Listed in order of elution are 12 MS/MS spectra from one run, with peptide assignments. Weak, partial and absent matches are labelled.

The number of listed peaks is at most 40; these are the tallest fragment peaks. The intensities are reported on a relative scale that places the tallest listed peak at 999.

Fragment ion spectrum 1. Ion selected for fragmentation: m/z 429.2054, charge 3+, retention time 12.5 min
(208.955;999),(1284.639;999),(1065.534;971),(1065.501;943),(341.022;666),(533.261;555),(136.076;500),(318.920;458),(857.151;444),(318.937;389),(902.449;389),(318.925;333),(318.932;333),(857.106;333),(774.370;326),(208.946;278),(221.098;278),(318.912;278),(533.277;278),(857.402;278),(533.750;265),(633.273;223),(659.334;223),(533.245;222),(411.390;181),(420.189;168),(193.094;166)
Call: GYYKDPENTAK - 0.85
Modifications: none
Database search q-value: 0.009
Order not fixed by the main ion series: G1-Y2, P6-K11
Explained peaks:
(208.955;999) <?>,(1284.639;999) <?>,(1065.534;971) <y9+>,(1065.501;943) <?>,(341.022;666) <?>,(533.261;555) <y9++>,(136.076;500) <Imm-Y>,(318.920;458) <?>,(857.151;444) <?>,(318.937;389) <?>,(902.449;389) <y8+>,(318.925;333) <?>,(318.932;333) <?>,(857.106;333) <?>,(774.370;326) <y7+>,(208.946;278) <?>,(221.098;278) <b2+>,(318.912;278) <?>,(533.277;278) <?>,(857.402;278) <?>,(533.750;265) <?>,(633.273;223) <?>,(659.334;223) <y6+>,(533.245;222) <?>,(411.390;181) <?>,(420.189;168) <?>,(193.094;166) <a2+>

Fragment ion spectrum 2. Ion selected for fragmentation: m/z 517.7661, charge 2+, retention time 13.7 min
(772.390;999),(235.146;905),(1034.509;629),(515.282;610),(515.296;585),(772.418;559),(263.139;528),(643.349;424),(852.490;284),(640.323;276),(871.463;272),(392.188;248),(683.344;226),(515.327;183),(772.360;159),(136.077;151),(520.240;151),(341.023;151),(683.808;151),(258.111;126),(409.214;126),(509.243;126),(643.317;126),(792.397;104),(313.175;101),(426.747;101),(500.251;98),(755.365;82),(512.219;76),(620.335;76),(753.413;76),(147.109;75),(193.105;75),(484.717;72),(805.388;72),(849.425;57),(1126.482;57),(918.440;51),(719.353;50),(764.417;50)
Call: YVEQPGSVR - 0.99
Modifications: none
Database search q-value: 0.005
Order not fixed by the main ion series: P5-R9
Explained peaks:
(772.390;999) <y7+>,(235.146;905) <a2+>,(1034.509;629) <?>,(515.282;610) <?>,(515.296;585) <y5+>,(772.418;559) <?>,(263.139;528) <b2+>,(643.349;424) <y6+>,(852.490;284) <?>,(640.323;276) <?>,(871.463;272) <y8+>,(392.188;248) <b3+>,(683.344;226) <?>,(515.327;183) <?>,(772.360;159) <?>,(136.077;151) <Imm-Y>,(520.240;151) <b4+>,(341.023;151) <?>,(683.808;151) <?>,(258.111;126) <int(EQ)>,(409.214;126) <?>,(509.243;126) <precursor-NH3++>,(643.317;126) <?>,(792.397;104) <?>,(313.175;101) <y6-H2O++>,(426.747;101) <?>,(500.251;98) <?>,(755.365;82) <y7-NH3+>,(512.219;76) <?>,(620.335;76) <?>,(753.413;76) <?>,(147.109;75) <?>,(193.105;75) <?>,(484.717;72) <?>,(805.388;72) <?>,(849.425;57) <?>,(1126.482;57) <?>,(918.440;51) <?>,(719.353;50) <?>,(764.417;50) <?>

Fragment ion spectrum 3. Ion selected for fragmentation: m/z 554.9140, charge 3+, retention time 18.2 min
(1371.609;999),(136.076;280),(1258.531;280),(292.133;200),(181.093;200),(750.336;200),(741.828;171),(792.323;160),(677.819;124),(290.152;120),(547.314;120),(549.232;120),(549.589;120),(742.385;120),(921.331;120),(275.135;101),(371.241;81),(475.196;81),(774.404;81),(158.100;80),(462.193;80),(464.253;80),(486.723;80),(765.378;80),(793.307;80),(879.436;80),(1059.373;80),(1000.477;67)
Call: YQLSIHETNDGDDR - 0.99
Modifications: none
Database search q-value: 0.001
Order not fixed by the main ion series: L3-H6, T8-D10, D13-R14
Explained peaks:
(1371.609;999) <y12+>,(136.076;280) <Imm-Y>,(1258.531;280) <b11+>,(292.133;200) <b2+>,(181.093;200) <?>,(750.336;200) <y13++>,(741.828;171) <y13-NH3++>,(792.323;160) <y7+>,(677.819;124) <y12-NH3++>,(290.152;120) <y2+>,(547.314;120) <?>,(549.232;120) <precursor-NH3+++>,(549.589;120) <?>,(742.385;120) <b6+>,(921.331;120) <y8+>,(275.135;101) <?>,(371.241;81) <?>,(475.196;81) <?>,(774.404;81) <?>,(158.100;80) <?>,(462.193;80) <y4+>,(464.253;80) <?>,(486.723;80) <?>,(765.378;80) <?>,(793.307;80) <?>,(879.436;80) <?>,(1059.373;80) <?>,(1000.477;67) <?>

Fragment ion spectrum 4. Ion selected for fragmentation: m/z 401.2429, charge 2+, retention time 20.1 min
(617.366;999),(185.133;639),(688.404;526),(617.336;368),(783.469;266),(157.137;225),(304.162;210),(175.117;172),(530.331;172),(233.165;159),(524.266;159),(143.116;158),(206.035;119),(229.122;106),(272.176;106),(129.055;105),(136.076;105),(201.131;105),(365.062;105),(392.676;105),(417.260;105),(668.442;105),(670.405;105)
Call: LASLIER - 0.98
Modifications: none
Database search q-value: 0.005
Order not fixed by the main ion series: none
Explained peaks:
(617.366;999) <y5+>,(185.133;639) <b2+>,(688.404;526) <y6+>,(617.336;368) <?>,(783.469;266) <?>,(157.137;225) <a2+>,(304.162;210) <y2+>,(175.117;172) <y1+>,(530.331;172) <y4+>,(233.165;159) <?>,(524.266;159) <?>,(143.116;158) <?>,(206.035;119) <?>,(229.122;106) <?>,(272.176;106) <?>,(129.055;105) <?>,(136.076;105) <?>,(201.131;105) <?>,(365.062;105) <?>,(392.676;105) <?>,(417.260;105) <y3+>,(668.442;105) <?>,(670.405;105) <y6-H2O+>

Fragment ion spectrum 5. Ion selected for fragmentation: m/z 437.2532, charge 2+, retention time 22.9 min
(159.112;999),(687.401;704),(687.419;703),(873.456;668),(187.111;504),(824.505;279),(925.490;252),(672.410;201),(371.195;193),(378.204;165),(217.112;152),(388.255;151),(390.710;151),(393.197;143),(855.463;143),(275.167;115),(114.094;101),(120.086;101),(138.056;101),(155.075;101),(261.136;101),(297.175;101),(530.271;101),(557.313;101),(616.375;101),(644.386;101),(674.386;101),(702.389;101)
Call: unassigned

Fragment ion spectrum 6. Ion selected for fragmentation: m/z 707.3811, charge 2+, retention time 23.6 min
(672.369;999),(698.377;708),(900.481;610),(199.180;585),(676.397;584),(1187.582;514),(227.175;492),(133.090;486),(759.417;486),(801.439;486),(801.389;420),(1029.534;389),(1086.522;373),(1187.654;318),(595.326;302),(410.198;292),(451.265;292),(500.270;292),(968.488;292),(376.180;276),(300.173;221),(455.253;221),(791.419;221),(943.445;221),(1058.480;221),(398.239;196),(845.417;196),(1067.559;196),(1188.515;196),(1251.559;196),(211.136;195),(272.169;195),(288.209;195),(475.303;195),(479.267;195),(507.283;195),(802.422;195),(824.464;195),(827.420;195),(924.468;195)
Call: LLTGEVEPTIGER - 0.95
Modifications: none
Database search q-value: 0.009
Order not fixed by the main ion series: P8-R13
Explained peaks:
(672.369;999) <y6+>,(698.377;708) <precursor-H2O++>,(900.481;610) <y8+>,(199.180;585) <a2+>,(676.397;584) <?>,(1187.582;514) <y11+>,(227.175;492) <b2+>,(133.090;486) <?>,(759.417;486) <?>,(801.439;486) <?>,(801.389;420) <y7+>,(1029.534;389) <y9+>,(1086.522;373) <y10+>,(1187.654;318) <?>,(595.326;302) <b6-H2O+>,(410.198;292) <?>,(451.265;292) <?>,(500.270;292) <?>,(968.488;292) <?>,(376.180;276) <?>,(300.173;221) <?>,(455.253;221) <?>,(791.419;221) <?>,(943.445;221) <?>,(1058.480;221) <?>,(398.239;196) <?>,(845.417;196) <?>,(1067.559;196) <?>,(1188.515;196) <?>,(1251.559;196) <?>,(211.136;195) <?>,(272.169;195) <?>,(288.209;195) <?>,(475.303;195) <?>,(479.267;195) <?>,(507.283;195) <?>,(802.422;195) <?>,(824.464;195) <?>,(827.420;195) <?>,(924.468;195) <?>

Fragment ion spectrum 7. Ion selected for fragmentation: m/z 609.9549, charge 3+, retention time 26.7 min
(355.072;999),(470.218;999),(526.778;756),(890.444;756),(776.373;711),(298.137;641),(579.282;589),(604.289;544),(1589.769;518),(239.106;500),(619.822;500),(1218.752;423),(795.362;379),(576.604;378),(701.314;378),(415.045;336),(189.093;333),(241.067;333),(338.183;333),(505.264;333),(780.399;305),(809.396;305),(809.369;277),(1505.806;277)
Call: THVFWHMLSVGNEDR - 0.90
Modifications: none
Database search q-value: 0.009
Order not fixed by the main ion series: T1-H2, F4-W5, H6-M7, S9-V10, G11-R15
Explained peaks:
(355.072;999) <?>,(470.218;999) <b7++>,(526.778;756) <b8++>,(890.444;756) <?>,(776.373;711) <y7+>,(298.137;641) <?>,(579.282;589) <y10++>,(604.289;544) <precursor-NH3+++>,(1589.769;518) <y13+>,(239.106;500) <b2+>,(619.822;500) <b10++>,(1218.752;423) <?>,(795.362;379) <y13++>,(576.604;378) <?>,(701.314;378) <?>,(415.045;336) <?>,(189.093;333) <?>,(241.067;333) <?>,(338.183;333) <b3+>,(505.264;333) <?>,(780.399;305) <?>,(809.396;305) <?>,(809.369;277) <?>,(1505.806;277) <?>

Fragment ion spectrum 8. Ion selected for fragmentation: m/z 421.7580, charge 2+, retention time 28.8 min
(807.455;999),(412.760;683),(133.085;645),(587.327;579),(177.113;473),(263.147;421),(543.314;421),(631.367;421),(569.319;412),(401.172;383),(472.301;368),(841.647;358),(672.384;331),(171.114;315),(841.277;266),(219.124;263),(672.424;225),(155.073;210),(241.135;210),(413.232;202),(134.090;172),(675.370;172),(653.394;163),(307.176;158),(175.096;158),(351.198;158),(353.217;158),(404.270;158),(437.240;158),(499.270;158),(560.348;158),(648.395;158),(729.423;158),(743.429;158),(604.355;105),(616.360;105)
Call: no reliable match

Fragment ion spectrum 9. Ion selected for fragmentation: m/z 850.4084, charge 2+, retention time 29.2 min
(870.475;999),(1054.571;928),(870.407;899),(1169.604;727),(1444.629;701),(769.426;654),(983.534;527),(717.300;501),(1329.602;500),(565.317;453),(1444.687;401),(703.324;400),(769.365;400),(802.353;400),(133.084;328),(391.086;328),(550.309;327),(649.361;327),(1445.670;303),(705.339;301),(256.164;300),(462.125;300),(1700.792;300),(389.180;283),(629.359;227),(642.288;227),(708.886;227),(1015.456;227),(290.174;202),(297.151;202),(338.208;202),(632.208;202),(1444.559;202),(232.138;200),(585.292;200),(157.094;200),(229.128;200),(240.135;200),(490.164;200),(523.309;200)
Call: GVVDC(cam)DAITGFGAVYR - 0.99
Modifications: carbamidomethylation on C5
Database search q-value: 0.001
Order not fixed by the main ion series: G1-V2, G10-F11, G12-R16
Explained peaks:
(870.475;999) <y8+>,(1054.571;928) <y10+>,(870.407;899) <?>,(1169.604;727) <y11+>,(1444.629;701) <y13+>,(769.426;654) <y7+>,(983.534;527) <y9+>,(717.300;501) <b7+>,(1329.602;500) <y12+>,(565.317;453) <y5+>,(1444.687;401) <?>,(703.324;400) <?>,(769.365;400) <?>,(802.353;400) <?>,(133.084;328) <?>,(391.086;328) <int(DC(cam)D)>,(550.309;327) <?>,(649.361;327) <?>,(1445.670;303) <?>,(705.339;301) <?>,(256.164;300) <b3+>,(462.125;300) <int(DC(cam)DA)>,(1700.792;300) <?>,(389.180;283) <?>,(629.359;227) <?>,(642.288;227) <?>,(708.886;227) <?>,(1015.456;227) <?>,(290.174;202) <?>,(297.151;202) <?>,(338.208;202) <?>,(632.208;202) <?>,(1444.559;202) <?>,(232.138;200) <?>,(585.292;200) <y11++>,(157.094;200) <b2+>,(229.128;200) <?>,(240.135;200) <?>,(490.164;200) <int(VDC(cam)D)>,(523.309;200) <?>

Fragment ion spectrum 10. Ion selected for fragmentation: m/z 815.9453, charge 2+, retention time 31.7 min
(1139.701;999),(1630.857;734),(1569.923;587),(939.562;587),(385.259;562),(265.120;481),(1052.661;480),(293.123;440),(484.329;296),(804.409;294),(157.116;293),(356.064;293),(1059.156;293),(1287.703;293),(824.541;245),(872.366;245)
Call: YEAQSIDLNIVPLR - 0.99
Modifications: none
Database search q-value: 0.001
Order not fixed by the main ion series: Y1-E2, A3-Q4, L8-I10, P12-R14
Explained peaks:
(1139.701;999) <y10+>,(1630.857;734) <?>,(1569.923;587) <?>,(939.562;587) <y8+>,(385.259;562) <y3+>,(265.120;481) <a2+>,(1052.661;480) <y9+>,(293.123;440) <b2+>,(484.329;296) <y4+>,(804.409;294) <?>,(157.116;293) <?>,(356.064;293) <?>,(1059.156;293) <?>,(1287.703;293) <?>,(824.541;245) <y7+>,(872.366;245) <?>

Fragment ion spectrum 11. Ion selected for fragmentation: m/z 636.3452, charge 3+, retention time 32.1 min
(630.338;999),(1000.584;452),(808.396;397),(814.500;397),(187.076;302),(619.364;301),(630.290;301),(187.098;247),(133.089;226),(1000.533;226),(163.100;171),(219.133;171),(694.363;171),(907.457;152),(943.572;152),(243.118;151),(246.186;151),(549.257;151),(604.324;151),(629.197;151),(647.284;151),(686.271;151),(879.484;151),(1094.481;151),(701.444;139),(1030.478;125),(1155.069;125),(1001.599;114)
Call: LHSQDINVGELEAQLLK - 0.90
Modifications: none
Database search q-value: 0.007
Order not fixed by the main ion series: L1-I6, E12-K17
Explained peaks:
(630.338;999) <precursor-H2O+++>,(1000.584;452) <y9+>,(808.396;397) <b7+>,(814.500;397) <y7+>,(187.076;302) <int(GE)>,(619.364;301) <?>,(630.290;301) <?>,(187.098;247) <?>,(133.089;226) <?>,(1000.533;226) <?>,(163.100;171) <?>,(219.133;171) <?>,(694.363;171) <b6+>,(907.457;152) <b8+>,(943.572;152) <y8+>,(243.118;151) <?>,(246.186;151) <?>,(549.257;151) <?>,(604.324;151) <?>,(629.197;151) <?>,(647.284;151) <?>,(686.271;151) <?>,(879.484;151) <a8+>,(1094.481;151) <?>,(701.444;139) <y6+>,(1030.478;125) <?>,(1155.069;125) <?>,(1001.599;114) <y9+ 13C>

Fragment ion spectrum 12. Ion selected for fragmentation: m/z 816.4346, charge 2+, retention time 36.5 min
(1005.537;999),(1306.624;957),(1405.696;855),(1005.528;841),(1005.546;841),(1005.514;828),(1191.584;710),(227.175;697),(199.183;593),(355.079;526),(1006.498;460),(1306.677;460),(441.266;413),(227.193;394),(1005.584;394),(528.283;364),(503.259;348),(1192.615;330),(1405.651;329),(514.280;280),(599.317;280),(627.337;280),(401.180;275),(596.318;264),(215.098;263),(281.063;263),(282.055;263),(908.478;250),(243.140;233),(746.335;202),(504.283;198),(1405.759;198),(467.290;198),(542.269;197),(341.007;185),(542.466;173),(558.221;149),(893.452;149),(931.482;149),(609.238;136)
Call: LIVDWPYEIAGDIK - 0.90
Modifications: none
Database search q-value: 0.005
Order not fixed by the main ion series: Y7-K14
Explained peaks:
(1005.537;999) <?>,(1306.624;957) <y11+>,(1405.696;855) <y12+>,(1005.528;841) <y9+>,(1005.546;841) <?>,(1005.514;828) <?>,(1191.584;710) <y10+>,(227.175;697) <b2+>,(199.183;593) <a2+>,(355.079;526) <?>,(1006.498;460) <?>,(1306.677;460) <?>,(441.266;413) <b4+>,(227.193;394) <?>,(1005.584;394) <?>,(528.283;364) <?>,(503.259;348) <y9++>,(1192.615;330) <?>,(1405.651;329) <?>,(514.280;280) <?>,(599.317;280) <y6-NH3+>,(627.337;280) <b5+>,(401.180;275) <int(VDW)>,(596.318;264) <y10++>,(215.098;263) <int(VD)>,(281.063;263) <?>,(282.055;263) <?>,(908.478;250) <y8+>,(243.140;233) <?>,(746.335;202) <?>,(504.283;198) <?>,(1405.759;198) <?>,(467.290;198) <?>,(542.269;197) <?>,(341.007;185) <?>,(542.466;173) <?>,(558.221;149) <?>,(893.452;149) <?>,(931.482;149) <?>,(609.238;136) <?>

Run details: Species sampled: Opisthorchis viverrini. The study characterises the proteome of purified 120k extracellular vesicles secreted by adult Opisthorchis viverrini liver flukes. The vesicles were split by sequential extraction into surface peptides released by trypsin shaving, intravesicular cargo proteins and membrane proteins. Cargo and membrane proteins were each run on a gel and cut into five slices. Recorded for this sample: material: 120k extracellular vesicles from adult worm excretory/secretory products; medium: RPMI 1640 with 1% glucose; extract: intravesicular cargo proteins (sonication release); fraction: gel slice 1. The proteins had been digested by trypsin. MS/MS acquired on TripleTOF 6600.